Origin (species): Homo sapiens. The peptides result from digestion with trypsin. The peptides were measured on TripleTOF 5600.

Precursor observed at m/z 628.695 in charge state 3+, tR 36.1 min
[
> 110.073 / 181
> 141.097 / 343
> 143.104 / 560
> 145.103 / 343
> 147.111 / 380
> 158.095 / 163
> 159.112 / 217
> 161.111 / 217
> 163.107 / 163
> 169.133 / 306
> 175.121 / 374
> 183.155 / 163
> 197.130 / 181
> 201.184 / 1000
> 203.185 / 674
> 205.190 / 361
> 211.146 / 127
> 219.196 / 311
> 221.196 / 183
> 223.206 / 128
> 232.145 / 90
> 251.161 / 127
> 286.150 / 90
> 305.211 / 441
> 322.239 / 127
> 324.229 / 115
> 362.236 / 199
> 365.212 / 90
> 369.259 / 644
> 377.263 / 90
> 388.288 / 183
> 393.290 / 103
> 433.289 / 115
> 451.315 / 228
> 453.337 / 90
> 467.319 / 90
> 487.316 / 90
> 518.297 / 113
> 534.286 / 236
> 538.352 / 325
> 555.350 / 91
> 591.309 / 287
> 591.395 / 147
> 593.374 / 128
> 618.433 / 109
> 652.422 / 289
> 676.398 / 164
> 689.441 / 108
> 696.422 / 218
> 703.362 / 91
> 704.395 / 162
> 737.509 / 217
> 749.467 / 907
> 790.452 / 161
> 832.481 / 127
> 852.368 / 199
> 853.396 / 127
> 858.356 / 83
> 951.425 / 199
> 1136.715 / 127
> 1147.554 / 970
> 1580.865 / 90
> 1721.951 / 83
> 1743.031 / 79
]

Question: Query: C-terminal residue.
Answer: R (arginine).

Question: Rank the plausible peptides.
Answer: (itraq8)-K(itraq8)PVVGQC(mmts)TIER
Probability: 0.98
Lower-ranked matches: -

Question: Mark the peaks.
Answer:
1147.554: y10
369.259: b1^2
305.211: cleaved tag
175.121: y1
737.509: b1
852.368: y7
286.150: y2-H2O
467.319: b3^2

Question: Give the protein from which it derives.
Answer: Myoferlin (MYOF, Q9NZM1), residues 1386 to 1396.

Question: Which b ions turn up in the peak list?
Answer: b1 and b3.

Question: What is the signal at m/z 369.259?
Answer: Ion b1^2 is the peak at m/z 369.259: the first residue (K), charge 2+.